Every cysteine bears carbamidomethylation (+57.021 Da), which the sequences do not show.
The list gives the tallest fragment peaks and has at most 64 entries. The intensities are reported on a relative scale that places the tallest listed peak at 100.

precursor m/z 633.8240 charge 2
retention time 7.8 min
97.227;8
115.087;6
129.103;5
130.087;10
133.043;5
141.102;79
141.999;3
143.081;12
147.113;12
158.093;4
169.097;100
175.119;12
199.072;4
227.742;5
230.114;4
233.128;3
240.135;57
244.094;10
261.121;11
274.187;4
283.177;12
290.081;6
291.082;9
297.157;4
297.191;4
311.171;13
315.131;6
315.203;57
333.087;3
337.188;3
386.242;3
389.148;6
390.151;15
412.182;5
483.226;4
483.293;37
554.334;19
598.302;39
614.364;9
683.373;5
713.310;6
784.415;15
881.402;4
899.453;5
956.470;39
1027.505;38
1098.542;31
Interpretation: APAAGDTEAPAPAK (confidence 90%)
Calculated monoisotopic mass: 1265.6252 Da | Precursor mass error: +6.5 ppm | Explained intensity: 85% | Cleavages seen: 12 of 13 | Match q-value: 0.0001 | Observed mass: 1265.633 Da
Fragment assignments:
* 115.087 = internal AA-28
* 129.103 = y1-18
* 130.087 = y1-17
* 141.102 = a2
* 143.081 = internal AA
* 147.113 = y1
* 169.097 = b2
* 240.135 = b3
* 244.094 = internal AGD
* 283.177 = a4
* 297.157 = internal PAAG
* 297.191 = y3-18
* 311.171 = b4
* 315.131 = internal AAGD
* 315.203 = y3
* 337.188 = internal APAP
* 386.242 = y4
* 412.182 = internal PAAGD
* 483.293 = y5
* 554.334 = y6
* 598.302 = y13(2+)
* 683.373 = y7
* 713.310 = b8
* 784.415 = y8
* 881.402 = b10
* 899.453 = y9
* 956.470 = y10
* 1027.505 = y11
* 1098.542 = y12

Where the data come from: Sample source (organism): Myxococcus xanthus DK 1622. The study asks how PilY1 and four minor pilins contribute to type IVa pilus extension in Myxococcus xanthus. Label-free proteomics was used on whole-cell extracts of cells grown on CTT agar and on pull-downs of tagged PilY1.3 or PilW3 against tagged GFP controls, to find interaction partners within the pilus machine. Recorded for this sample: strain: DK1622 derivative. Digestion enzyme: trypsin. The data come from Q Exactive.